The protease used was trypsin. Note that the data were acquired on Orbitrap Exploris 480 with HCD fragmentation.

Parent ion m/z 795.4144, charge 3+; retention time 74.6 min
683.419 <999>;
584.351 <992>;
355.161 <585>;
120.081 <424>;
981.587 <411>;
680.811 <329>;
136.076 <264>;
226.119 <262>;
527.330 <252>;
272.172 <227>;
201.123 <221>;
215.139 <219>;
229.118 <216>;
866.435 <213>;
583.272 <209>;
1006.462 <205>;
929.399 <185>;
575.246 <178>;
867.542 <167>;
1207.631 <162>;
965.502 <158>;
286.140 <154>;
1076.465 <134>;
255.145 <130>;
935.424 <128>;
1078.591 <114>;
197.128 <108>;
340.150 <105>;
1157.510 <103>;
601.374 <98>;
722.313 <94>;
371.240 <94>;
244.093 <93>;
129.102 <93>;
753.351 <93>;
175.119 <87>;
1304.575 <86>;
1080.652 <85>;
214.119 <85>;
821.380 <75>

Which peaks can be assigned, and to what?
175.119 (y1); 272.172 (y2); 371.240 (y3); 527.330 (y5); 584.351 (y6); 683.419 (y7); 867.542 (y9); 981.587 (y10); 1080.652 (y11); 229.118 (b2); 583.272 (b5); 1157.510 (b11); 1304.575 (b12); 255.145 (y2-NH3); 201.123 (a2); 197.128 (int VP); 214.119 (int VN); 226.119 (int PQ); 355.161 (int EPQ); 575.246 (int PGAGYE); 120.081 (immonium F); 136.076 (immonium Y)

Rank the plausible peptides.
VEPQEPGAGYEFVNAIVGGVVPR
Reliability: 99%